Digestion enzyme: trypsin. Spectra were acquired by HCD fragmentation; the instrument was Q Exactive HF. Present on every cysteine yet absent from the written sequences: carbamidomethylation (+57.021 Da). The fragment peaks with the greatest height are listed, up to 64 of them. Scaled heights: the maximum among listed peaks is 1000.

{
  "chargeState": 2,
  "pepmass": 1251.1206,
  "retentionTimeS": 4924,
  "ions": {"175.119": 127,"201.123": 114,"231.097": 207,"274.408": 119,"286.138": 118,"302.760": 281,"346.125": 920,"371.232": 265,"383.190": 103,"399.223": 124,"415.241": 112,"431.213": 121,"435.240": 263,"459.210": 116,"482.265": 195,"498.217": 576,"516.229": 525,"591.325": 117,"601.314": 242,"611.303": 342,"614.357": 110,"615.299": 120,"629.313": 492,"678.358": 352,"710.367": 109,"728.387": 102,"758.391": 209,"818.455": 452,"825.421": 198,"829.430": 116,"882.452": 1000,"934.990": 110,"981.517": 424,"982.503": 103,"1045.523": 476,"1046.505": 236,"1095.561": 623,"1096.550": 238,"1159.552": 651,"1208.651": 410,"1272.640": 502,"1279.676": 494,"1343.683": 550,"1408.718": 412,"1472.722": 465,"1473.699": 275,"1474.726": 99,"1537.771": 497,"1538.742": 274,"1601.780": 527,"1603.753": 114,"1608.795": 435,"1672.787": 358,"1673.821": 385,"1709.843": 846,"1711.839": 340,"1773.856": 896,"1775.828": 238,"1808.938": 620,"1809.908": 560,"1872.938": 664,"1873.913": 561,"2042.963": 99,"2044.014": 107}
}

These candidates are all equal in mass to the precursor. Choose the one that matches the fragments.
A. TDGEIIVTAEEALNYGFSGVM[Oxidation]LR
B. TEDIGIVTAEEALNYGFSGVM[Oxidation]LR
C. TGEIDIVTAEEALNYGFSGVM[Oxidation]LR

The answer is B. The counts of b and y ions that match are 19 for A, 22 for B and 19 for C.

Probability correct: 99%
Labelled peaks:
y1	175.119
int VT	201.123
b2	231.097
int DIG	286.138
b3	346.125
int GIVT	371.232
int DIGI	399.223
a4	431.213
y3	435.240
b4	459.210
b5-H2O	498.217
b5	516.229
y5	591.325
b6-H2O	611.303
b6	629.313
y6	678.358
b7-H2O	710.367
b7	728.387
y8-CH4SO	818.455
y7	825.421
b8	829.430
y8	882.452
y9-CH4SO	981.517
y9	1045.523
y10-CH4SO	1095.561
y10	1159.552
y11	1272.640
y12-CH4SO	1279.676
y12	1343.683
y13-CH4SO	1408.718
y13	1472.722
y14-CH4SO	1537.771
y14	1601.780
y15-CH4SO	1608.795
y15	1672.787
y16-CH4SO	1709.843
y16	1773.856
y17	1872.938